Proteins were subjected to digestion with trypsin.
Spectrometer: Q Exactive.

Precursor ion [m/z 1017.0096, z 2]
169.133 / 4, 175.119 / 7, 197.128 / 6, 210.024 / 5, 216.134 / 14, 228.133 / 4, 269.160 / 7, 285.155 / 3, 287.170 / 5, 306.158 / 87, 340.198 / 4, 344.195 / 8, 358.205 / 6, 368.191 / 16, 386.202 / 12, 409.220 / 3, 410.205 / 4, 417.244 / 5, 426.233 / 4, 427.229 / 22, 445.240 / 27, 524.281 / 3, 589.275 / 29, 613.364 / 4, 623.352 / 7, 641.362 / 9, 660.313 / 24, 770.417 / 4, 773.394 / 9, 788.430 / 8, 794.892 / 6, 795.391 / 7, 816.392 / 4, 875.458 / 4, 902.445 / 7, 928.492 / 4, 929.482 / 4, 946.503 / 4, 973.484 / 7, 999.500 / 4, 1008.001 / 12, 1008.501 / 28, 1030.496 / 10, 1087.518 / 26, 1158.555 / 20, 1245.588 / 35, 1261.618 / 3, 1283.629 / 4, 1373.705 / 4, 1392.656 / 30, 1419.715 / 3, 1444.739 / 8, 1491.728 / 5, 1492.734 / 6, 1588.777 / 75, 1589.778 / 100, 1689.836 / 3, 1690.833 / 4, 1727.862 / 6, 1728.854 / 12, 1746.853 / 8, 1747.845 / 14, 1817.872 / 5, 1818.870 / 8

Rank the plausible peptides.
SKAGTPVFSAGGAEIAPADMR
How sure: 0.99

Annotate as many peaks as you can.
- internal-PV-CO, 169.133
- y(1), 175.119
- internal-PV, 197.128
- b(2), 216.134
- b(3)-H2O, 269.160
- b(3), 287.170
- y(2), 306.158
- b(4), 344.195
- a(5), 417.244
- b(5)-H2O, 427.229
- b(5), 445.240
- b(6)-H2O, 524.281
- y(5), 589.275
- a(7), 613.364
- b(7)-H2O, 623.352
- b(7), 641.362
- y(6), 660.313
- b(8)-H2O, 770.417
- y(7), 773.394
- b(8), 788.430
- y(16)²⁺, 794.892
- y(16)²⁺ 13C, 795.391
- b(9), 875.458
- y(8), 902.445
- b(10)-H2O, 928.492
- b(10)-NH3, 929.482
- b(10), 946.503
- y(9), 973.484
- p-H2O²⁺, 1008.001
- p-NH3²⁺, 1008.501
- y(10), 1030.496
- y(11), 1087.518
- y(12), 1158.555
- y(13), 1245.588
- b(15), 1373.705
- y(14), 1392.656
- b(16), 1444.739
- y(15), 1491.728
- y(15) 13C, 1492.734
- y(16), 1588.777
- y(16) 13C, 1589.778
- y(17), 1689.836
- y(17) 13C, 1690.833
- b(19), 1727.862
- y(18)-H2O, 1728.854
- y(18), 1746.853
- y(18) 13C, 1747.845
- y(19), 1817.872
- y(19) 13C, 1818.870

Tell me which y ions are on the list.
y1, y2, y5, y6, y7, y8, y9, y10, y11, y12, y13, y14, y15, y16, y17, y18 and y19.